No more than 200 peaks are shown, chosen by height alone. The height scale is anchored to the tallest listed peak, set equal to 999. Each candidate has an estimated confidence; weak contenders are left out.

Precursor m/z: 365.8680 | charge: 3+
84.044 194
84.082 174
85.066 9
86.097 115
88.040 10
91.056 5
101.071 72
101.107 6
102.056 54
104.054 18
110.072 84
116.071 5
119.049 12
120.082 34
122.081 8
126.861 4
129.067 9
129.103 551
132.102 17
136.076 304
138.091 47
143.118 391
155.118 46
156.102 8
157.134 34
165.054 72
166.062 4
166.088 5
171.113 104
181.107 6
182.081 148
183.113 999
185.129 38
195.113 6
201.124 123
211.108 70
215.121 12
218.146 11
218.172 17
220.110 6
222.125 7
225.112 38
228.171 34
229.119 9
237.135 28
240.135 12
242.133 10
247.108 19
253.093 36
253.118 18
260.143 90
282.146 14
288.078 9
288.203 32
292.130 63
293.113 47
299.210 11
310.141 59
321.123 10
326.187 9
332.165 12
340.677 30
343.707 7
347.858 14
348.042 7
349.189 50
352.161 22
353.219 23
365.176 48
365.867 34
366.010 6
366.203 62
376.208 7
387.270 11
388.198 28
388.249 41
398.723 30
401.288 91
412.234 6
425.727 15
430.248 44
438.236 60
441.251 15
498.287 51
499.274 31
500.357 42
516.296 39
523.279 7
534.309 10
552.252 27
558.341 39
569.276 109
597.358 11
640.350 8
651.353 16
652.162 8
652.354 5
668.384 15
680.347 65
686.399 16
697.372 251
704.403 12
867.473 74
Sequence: EVAVKMKQY
Estimated probability: 99%
Bonds covered: 7 of 8; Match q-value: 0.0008; Protein: DNA-dependent protein kinase catalytic subunit (PRKDC, P78527); Taxon: Homo sapiens; Observed mass: 1094.582 Da
Peaks accounted for: 84.044 [immonium E-H2O], 84.082 [immonium K-NH3], 101.071 [immonium Q], 101.107 [immonium K], 102.056 [a1], 104.054 [immonium M], 136.076 [immonium Y], 182.081 [y1], 201.124 [a2], 211.108 [b2-H2O], 229.119 [b2], 282.146 [b3-H2O], 292.130 [y2-H2O], 293.113 [y2-NH3], 299.210 [internal AVK], 310.141 [y2], 340.677 [y5-NH3++], 349.189 [y5++], 365.867 [precursor+++], 398.723 [y6++], 425.727 [y7-NH3++], 430.248 [internal AVKM], 438.236 [y3], 516.296 [internal KMKQ], 552.252 [y4-NH3], 569.276 [y4], 640.350 [b6-H2O], 680.347 [y5-NH3], 697.372 [y5], 867.473 [y7]

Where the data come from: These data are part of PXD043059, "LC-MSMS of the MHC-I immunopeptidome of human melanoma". The sample material stems from Homo sapiens. Sample details: extract: MHC class I immunoprecipitated peptides. Digestion: none; peptides measured without protease treatment. Instrument | orbitrap.